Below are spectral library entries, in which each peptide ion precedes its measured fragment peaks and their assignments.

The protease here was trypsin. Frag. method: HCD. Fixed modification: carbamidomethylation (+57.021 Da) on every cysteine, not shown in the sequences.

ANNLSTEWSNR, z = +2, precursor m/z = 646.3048
160.7908 9
186.0880 48 b2
200.1384 10
283.1024 12 b3-NH3
300.1301 21 b3
300.5811 10
318.1180 10
376.1920 16 y3
427.7230 10
545.4761 11
562.2740 28 y4
568.7545 13
691.3091 15 y5
692.7142 10
792.3628 33 y6
879.3921 100 y7
992.4864 11 y8
1106.5199 14 y9
1128.2891 11
1197.2706 11
Match probability: 0.99

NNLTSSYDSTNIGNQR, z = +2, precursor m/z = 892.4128
159.0758 34
184.0711 40
229.0933 100 b2
232.1395 94
254.4905 27
342.1752 48 b3
347.1677 32
431.1349 32
460.2512 60
474.2402 55 y4
482.8166 30
559.3193 43
571.5929 26
687.3796 49
802.4076 33 y7
889.4461 57 y8
949.4521 28
1004.4630 47 y9
1071.5017 31
1167.5256 38 y10
1254.5641 56 y11
1341.5767 54 y12
1342.6279 35
1442.6530 92 y13
1443.6289 36
1555.6503 33
Match probability: 0.99